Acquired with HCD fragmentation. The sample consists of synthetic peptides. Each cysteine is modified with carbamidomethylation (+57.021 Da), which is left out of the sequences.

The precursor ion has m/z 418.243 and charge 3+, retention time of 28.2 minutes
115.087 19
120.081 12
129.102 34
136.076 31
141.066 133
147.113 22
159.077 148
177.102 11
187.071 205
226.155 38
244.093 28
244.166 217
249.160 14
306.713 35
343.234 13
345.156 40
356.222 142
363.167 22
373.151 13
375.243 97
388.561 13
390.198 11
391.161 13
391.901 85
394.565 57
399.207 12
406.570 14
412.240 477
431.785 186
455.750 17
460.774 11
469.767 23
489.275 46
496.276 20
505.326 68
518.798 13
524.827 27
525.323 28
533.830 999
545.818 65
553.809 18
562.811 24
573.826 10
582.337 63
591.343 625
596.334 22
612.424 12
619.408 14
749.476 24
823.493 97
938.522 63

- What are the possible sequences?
  1. ADGFIHRIVPK	0.99

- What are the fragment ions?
  147.11 y1 | 244.17 y2 | 343.23 y3 | 612.42 y5 | 306.71 y5++ | 749.48 y6 | 375.24 y6++ | 431.79 y7++ | 533.83 y9++ | 356.22 y9+++ | 591.34 y10++ | 394.57 y10+++ | 187.07 b2 | 244.09 b3 | 391.16 b4 | 399.21 b7++ | 455.75 b8++ | 553.81 b10++ | 129.10 y1-H2O | 226.16 y2-H2O | 582.34 y10-H2O++ | 373.15 b4-H2O | 390.20 b7-H2O++ | 496.28 b9-H2O++ | 159.08 a2 | 363.17 a4 | 412.24 precursor-H2O+++ | 120.08 imm F